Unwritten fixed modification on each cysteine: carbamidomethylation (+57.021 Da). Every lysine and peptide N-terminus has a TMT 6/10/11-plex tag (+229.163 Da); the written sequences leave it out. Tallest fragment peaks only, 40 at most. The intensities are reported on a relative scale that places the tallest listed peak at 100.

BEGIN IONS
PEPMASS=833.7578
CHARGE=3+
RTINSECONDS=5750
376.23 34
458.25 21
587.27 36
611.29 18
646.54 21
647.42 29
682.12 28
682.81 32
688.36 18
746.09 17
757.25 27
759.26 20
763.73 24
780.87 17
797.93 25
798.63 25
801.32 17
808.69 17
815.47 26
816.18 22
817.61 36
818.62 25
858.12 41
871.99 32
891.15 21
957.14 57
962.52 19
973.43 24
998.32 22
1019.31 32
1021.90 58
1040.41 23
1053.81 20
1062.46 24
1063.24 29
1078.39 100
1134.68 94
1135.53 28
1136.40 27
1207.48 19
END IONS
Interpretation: DLETPSYWAAYDTGLELLGR
Probability correct: 99%
Next best: none in contention
PTMs: only the fixed ones | Elemental formula: C111[13C]4H172N25[15N]O36 | Theoretical neutral mass: 2498.2532 Da | Mass error: -0.7 ppm | Share of listed intensity explained: 50% | Cleavages seen: 8 of 19
Fragment assignments: {"458.25": "y4+ or b2+", "587.27": "y5+", "611.29": "b8++", "682.81": "b10++", "688.36": "b4+", "757.25": "y7+", "763.73": "b11++", "858.12": "y15++ or y8+", "871.99": "b13++", "957.14": "y17++ or b15++", "973.43": "y9+", "1021.90": "y18++ or b16++", "1078.39": "y19++ or b17++", "1134.68": "b18++", "1207.48": "y11+"}

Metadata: The sample was prepared from Sus scrofa domesticus. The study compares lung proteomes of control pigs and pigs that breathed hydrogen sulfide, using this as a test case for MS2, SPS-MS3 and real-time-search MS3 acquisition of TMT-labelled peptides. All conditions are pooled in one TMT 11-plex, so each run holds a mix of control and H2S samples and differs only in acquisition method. The sample was digested using trypsin. Spectra were acquired by CID fragmentation; the instrument was Orbitrap Fusion Lumos. Fragment tolerance: 0.5 m/z.